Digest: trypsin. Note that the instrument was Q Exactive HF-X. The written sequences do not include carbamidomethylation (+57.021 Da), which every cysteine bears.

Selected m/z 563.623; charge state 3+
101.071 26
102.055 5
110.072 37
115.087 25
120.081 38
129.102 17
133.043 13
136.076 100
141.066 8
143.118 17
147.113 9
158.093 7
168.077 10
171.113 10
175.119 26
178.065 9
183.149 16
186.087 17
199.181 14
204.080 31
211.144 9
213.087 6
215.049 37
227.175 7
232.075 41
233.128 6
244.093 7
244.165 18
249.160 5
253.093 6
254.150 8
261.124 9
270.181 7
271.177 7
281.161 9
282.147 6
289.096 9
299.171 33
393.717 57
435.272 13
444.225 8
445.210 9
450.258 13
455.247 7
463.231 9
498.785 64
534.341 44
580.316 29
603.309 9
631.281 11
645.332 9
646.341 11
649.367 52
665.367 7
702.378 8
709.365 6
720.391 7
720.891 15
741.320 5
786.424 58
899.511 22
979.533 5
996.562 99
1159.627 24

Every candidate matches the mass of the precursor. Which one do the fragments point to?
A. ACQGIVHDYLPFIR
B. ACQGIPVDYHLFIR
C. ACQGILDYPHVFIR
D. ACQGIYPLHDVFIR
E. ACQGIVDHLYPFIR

Best fit: D

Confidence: firm, 99%
Fragment ions: 175.119 = y1; 435.272 = y3; 534.341 = y4; 649.367 = y5; 786.424 = y6; 393.717 = y6^2; 899.511 = y7; 450.258 = y7^2; 996.562 = y8; 498.785 = y8^2; 1159.627 = y9; 580.316 = y9^2; 665.367 = y11^2; 232.075 = b2; 158.093 = y1-NH3; 271.177 = y2-NH3; 979.533 = y8-NH3; 720.391 = y12-H2O^2; 720.891 = y12-NH3^2; 204.080 = a2; 143.118 = internal-GI-CO; 171.113 = internal-GI; 183.149 = internal-PL-CO; 186.087 = internal-QG; 211.144 = internal-PL; 233.128 = internal-YP-CO; 253.093 = internal-HD; 261.124 = internal-YP; 289.096 = internal-CQ; 299.171 = internal-QGI; 463.231 = internal-PLHD; 709.365 = internal-PLHDVF; 101.071 = immonium Q; 110.072 = immonium H; 120.081 = immonium F; 133.043 = immonium C(cam); 136.076 = immonium Y